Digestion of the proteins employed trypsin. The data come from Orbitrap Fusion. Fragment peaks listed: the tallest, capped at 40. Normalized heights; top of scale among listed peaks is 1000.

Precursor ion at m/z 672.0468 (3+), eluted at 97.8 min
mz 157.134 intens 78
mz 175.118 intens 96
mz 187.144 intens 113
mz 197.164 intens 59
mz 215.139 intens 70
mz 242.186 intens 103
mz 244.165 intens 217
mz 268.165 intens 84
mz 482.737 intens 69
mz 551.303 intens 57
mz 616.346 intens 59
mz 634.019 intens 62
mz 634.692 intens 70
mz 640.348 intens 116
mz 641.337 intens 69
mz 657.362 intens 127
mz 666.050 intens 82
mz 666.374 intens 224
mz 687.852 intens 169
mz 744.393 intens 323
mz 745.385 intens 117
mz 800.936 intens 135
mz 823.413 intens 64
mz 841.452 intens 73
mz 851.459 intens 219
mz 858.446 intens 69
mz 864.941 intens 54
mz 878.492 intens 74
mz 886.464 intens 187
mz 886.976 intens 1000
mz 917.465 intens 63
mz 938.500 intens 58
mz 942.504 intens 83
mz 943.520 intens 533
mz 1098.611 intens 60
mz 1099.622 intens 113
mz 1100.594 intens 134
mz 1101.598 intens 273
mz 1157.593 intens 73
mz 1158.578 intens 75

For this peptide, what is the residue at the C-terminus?
R (arginine).

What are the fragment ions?
mz,ion
175.118,y1 +R
616.346,y5
687.852,y12^2
744.393,y13^2 +I
800.936,y14^2 +I
851.459,y15^2 +T
886.976,y16^2 +A
943.520,y17^2 +L
242.186,b2 +KL
1157.593,y10-NH3
666.050,precursor-H2O^3
666.374,precursor-NH3^3
187.144,internal TI-CO
215.139,internal TI

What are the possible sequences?
KLATIIAETQTVEGDLRR
Confidence: near certain

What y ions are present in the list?
y1, y5, y12, y13, y14, y15, y16 and y17.

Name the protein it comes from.
Small ribosomal subunit protein uS13 (rpsM, A0ABV1D8Q8, Enterocloster hominis), residues 55 to 72.

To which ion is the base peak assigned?
The ion y16^2 gives the peak at m/z 886.976; it corresponds to the last 16 residues (ATIIAETQTVEGDLRR), charge 2+.